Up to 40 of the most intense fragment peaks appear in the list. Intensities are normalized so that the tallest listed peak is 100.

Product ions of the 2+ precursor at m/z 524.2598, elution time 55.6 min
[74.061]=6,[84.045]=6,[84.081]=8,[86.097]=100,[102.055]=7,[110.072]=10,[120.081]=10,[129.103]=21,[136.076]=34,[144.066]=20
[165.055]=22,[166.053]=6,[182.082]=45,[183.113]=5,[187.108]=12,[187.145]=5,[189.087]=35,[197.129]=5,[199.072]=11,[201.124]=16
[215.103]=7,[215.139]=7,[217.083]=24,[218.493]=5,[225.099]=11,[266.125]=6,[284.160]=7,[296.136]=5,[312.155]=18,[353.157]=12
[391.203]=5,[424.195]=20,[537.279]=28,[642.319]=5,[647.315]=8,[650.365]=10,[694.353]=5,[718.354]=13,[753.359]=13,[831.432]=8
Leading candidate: DTLASHQLY
Conf.: 0.99
Mods: none
Theoretical neutral mass: 1046.5033 Da
Error: +1.7 ppm
Cleavages seen: 5 of 8
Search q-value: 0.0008
Protein match: Presenilin-2 (PSEN2, P49810)
Residues: 439-447
Precursor neutral mass: 1046.505 Da
Residues whose order the peaks leave open: D1-T2, S5-Q7
Peaks accounted for:
m/z 74.061: immonium T
m/z 84.045: immonium Q-NH3
m/z 86.097: immonium L/I
m/z 110.072: immonium H
m/z 136.076: immonium Y
m/z 182.082: y1
m/z 187.145: TL-CO internal
m/z 189.087: a2
m/z 197.129: TL-H2O internal
m/z 199.072: b2-H2O
m/z 215.139: TL internal
m/z 217.083: b2
m/z 225.099: SH internal
m/z 266.125: HQ internal
m/z 296.136: ASH internal
m/z 312.155: b3-H2O
m/z 353.157: SHQ internal
m/z 424.195: ASHQ internal
m/z 647.315: y5
m/z 718.354: y6
m/z 753.359: b7
m/z 831.432: y7

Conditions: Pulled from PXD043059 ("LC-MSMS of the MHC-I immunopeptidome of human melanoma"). The origin of the sample is Homo sapiens. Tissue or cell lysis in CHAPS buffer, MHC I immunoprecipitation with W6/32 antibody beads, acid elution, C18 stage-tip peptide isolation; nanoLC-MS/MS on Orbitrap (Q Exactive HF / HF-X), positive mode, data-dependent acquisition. Conditions of this sample: extract: MHC class I immunoprecipitated peptides. Sample preparation did not include digestion with a protease.